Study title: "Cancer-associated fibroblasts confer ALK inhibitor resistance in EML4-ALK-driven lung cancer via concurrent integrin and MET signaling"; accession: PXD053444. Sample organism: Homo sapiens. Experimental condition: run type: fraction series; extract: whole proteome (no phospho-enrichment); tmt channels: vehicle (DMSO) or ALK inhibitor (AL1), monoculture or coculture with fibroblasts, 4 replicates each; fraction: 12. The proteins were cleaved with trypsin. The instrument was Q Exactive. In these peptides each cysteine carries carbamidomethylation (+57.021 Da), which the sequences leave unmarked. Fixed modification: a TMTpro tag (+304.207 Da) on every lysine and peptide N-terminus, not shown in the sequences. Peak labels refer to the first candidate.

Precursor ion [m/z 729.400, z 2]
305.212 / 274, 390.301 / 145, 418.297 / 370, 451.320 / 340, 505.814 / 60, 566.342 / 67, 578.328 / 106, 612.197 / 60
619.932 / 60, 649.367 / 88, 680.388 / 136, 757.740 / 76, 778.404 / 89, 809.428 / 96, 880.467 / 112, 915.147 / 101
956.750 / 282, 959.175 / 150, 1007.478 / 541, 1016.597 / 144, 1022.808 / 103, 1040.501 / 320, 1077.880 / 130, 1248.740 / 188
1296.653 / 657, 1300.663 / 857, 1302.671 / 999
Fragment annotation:
305.212	cleaved tag
390.301	a1
418.297	b1
451.320	y1
566.342	y2
578.328	b2
649.367	b3
680.388	y3
778.404	b4
809.428	y4
880.467	y5
1007.478	b6
1040.501	y6
Proposed peptide: ICAENDK 99%
Formula: C49[13C]14H106N12[15N]4O20S | Bond coverage: 6 of 6 | Precursor neutral mass: 1456.785 Da | Stretches of unproven order: none